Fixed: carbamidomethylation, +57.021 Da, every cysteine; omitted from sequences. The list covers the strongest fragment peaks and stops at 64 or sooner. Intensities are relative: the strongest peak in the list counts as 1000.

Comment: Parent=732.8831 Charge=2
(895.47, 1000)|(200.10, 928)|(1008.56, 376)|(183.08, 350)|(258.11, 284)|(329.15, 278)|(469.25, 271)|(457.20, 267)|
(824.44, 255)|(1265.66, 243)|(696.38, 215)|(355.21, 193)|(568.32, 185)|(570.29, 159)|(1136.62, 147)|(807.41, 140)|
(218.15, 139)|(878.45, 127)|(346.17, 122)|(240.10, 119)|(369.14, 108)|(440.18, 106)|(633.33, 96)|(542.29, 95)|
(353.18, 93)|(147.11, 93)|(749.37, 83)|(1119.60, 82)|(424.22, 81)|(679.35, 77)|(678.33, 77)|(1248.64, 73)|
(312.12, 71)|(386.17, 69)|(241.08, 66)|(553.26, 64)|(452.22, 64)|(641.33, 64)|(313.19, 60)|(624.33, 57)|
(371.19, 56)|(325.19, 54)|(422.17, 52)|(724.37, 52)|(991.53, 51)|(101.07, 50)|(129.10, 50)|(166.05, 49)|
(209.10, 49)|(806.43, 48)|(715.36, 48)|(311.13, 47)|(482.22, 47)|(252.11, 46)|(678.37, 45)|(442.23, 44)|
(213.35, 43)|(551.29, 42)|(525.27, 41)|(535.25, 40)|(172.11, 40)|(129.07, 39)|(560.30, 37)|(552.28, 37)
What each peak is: y1 +K at 147.11 | y2 +A at 218.15 | y3 +H at 355.21 | y4 +N at 469.25 | y5 +V at 568.32 | y6 +Q at 696.38 | y7 +Q at 824.44 | y8 +A at 895.47 | y9 +I at 1008.56 | y10 +Q at 1136.62 | y11 +E at 1265.66 | y11++ at 633.33 | b2 +AQ at 200.10 | b3 +E at 329.15 | b4 +Q at 457.20 | b5 +I at 570.29 | b6 +A at 641.33 | y1-H2O at 129.10 | y4-NH3 at 452.22 | y5-NH3 at 551.29 | y6-NH3 at 679.35 | y7-NH3 at 807.41 | y8-NH3 at 878.45 | y9-NH3 at 991.53 | y10-NH3 at 1119.60 | y10-NH3++ at 560.30 | y11-NH3 at 1248.64 | y11-H2O++ at 624.33 | b2-NH3 at 183.08 | b3-H2O at 311.13 | b3-NH3 at 312.12 | b4-NH3 at 440.18 | b5-H2O at 552.28 | b5-NH3 at 553.26 | a2 at 172.11 | a5 at 542.29 | p-NH3++ at 724.37 | internal HA at 209.10 | internal QE-H2O at 240.10 | internal NH at 252.11 | internal QE at 258.11 | internal QIA at 313.19 | internal EQI-H2O at 353.18 | internal EQI at 371.19 | internal QEQ at 386.17 | internal EQIA at 442.23 | immonium Q at 101.07
Ranked matches:
1) AQEQIAQQVNHAK: 99%
Theoretical neutral mass: 1463.7481 Da
Cleavages seen: 11 of 12
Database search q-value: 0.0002
Source protein: ATP synthase subunit b (atpF, Q5ZR97)
Residues: 105-117
Neutral mass: 1463.752 Da
Specificity: one end was not made by the enzyme

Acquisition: The sample analysed here came from Legionella pneumophila. Sucrose gradient membrane fractionation into 12 fractions, optional 8 M urea extraction, SDS-PAGE, in-gel trypsin/chymotrypsin digestion; Easy-nLC 1200 reversed phase 57 or 87 min gradient, Q Exactive HF data-dependent HCD. The sample was digested using trypsin. Fragmented by HCD.